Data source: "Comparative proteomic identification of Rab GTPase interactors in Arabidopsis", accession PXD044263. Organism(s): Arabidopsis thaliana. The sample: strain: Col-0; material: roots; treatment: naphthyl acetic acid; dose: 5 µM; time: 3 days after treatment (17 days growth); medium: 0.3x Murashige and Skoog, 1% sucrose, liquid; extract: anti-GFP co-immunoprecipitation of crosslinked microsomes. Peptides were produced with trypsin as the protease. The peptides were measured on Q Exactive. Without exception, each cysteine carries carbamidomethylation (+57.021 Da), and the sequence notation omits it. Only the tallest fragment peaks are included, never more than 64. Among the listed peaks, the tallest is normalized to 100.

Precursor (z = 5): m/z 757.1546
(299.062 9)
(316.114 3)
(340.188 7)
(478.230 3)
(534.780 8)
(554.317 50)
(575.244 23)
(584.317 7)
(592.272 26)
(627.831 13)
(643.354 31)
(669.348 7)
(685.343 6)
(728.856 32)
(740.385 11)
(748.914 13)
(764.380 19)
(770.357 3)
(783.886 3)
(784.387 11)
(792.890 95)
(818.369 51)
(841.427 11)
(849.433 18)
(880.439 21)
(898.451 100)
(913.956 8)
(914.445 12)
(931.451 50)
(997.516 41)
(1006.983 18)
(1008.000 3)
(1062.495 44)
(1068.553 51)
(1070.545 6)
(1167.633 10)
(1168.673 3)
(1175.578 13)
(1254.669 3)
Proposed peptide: DKYANPEIMIMENGYGEELGASDSVAVGTADHNRK
Estimated confidence: 0.99
Modified residues: none; Share of listed intensity explained: 91%; Bonds covered: 22 of 34; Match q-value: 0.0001; Neutral mass: 3780.737 Da
Peak annotations:
554.317	y4
669.348	y5
740.385	y6
841.427	y7
898.451	y8
997.516	y9
1068.553	y10
534.780	y10^2
1167.633	y11
584.317	y11^2
1254.669	y12
627.831	y12^2
685.343	y13^2
728.856	y14^2
764.380	y15^2
792.890	y16^2
849.433	y17^2
913.956	y18^2
1006.983	y20^2
478.230	b4
592.272	b5
818.369	b7
931.451	b8
1062.495	b9
1175.578	b10
880.439	y8-H2O
783.886	y16-H2O^2
784.387	y16-NH3^2
575.244	b5-NH3
316.114	int(GEE)
340.188	int(PEI)